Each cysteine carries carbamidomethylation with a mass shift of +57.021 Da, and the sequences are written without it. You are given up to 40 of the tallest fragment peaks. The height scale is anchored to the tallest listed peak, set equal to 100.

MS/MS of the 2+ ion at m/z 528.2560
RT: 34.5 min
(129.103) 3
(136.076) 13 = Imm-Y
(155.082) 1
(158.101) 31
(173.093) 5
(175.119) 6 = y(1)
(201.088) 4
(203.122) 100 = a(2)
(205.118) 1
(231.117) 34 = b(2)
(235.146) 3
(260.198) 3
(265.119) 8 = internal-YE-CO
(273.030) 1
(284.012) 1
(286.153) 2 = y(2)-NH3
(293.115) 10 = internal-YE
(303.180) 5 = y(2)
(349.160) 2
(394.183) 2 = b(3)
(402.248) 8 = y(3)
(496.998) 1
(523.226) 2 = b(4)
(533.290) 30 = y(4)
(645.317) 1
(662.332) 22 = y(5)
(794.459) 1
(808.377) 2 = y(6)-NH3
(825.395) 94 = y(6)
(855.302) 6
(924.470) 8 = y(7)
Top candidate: MVYEMVQR
Probability: 0.99
Alternatives: nothing close
Precursor error: +3.3 ppm | Share of listed intensity explained: 84% | Protein match: Ral GTPase-activating protein subunit alpha-2 (RALGAPA2, Q2PPJ7) | Position in protein: 386-393 | Neutral mass: 1054.497 Da

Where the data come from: The biological material was derived from Homo sapiens. The proteins had been digested by trypsin. How were the ions fragmented? By HCD.